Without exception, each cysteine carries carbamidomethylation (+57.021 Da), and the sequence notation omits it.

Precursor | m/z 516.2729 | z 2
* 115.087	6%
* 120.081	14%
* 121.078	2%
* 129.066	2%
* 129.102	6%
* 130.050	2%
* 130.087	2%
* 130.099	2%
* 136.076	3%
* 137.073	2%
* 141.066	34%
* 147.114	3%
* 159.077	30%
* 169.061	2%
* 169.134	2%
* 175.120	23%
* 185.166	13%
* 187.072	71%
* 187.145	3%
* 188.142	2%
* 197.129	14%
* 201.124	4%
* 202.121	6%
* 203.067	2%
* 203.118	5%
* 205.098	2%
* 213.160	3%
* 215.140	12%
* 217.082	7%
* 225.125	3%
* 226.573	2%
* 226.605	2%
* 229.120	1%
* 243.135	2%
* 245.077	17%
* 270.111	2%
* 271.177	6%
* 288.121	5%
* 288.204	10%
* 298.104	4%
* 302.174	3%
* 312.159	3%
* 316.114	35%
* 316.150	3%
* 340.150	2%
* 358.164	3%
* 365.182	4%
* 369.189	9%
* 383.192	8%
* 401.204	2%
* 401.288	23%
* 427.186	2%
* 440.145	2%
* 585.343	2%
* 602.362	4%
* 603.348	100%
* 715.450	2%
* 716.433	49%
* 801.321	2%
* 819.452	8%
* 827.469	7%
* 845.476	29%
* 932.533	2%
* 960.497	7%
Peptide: ADEISN(+0.98)IIR [almost certain]
PTMs: deamidation on N6; Formula: C43H74N12O17; Calculated monoisotopic mass: 1030.5295 Da; Error: +1.7 ppm; Intensity explained: 72%; Bond coverage: 7 of 8; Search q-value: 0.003; From protein: ATP synthase subunit alpha, chloroplastic (atpA, P56757); Protein's organism: Arabidopsis thaliana; Measured neutral mass: 1030.531 Da; Residues the ladder does not order: S5-N6
Interpreted peaks: y(1) = 175.120, y(2) = 288.204, y(3) = 401.288, y(5) = 603.348, y(5)++ = 302.174, y(6) = 716.433, y(7) = 845.476, y(8) = 960.497, b(2) = 187.072, b(3) = 316.114, y(2)-NH3 = 271.177, y(5)-H2O = 585.343, y(7)-H2O = 827.469, b(2)-H2O = 169.061, b(3)-H2O = 298.104, a(2) = 159.077, a(3) = 288.121, int IS = 201.124, int SN(+0.98) = 203.067, int EI-CO = 215.140, int DE-CO = 217.082, int EI-H2O = 225.125, int N(+0.98)I = 229.120, int EI = 243.135, int DE = 245.077, int ISN(+0.98) = 316.150, int DEI-H2O = 340.150, int DEI = 358.164

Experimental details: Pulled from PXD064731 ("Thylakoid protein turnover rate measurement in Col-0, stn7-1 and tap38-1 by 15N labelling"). Biological source: Arabidopsis thaliana. Sample conditions: strain: Col-0; genotype: wild type; treatment: 15N metabolic labelling. Digestion of the proteins employed trypsin. Spectra were acquired by HCD fragmentation; the instrument was Orbitrap Exploris 240.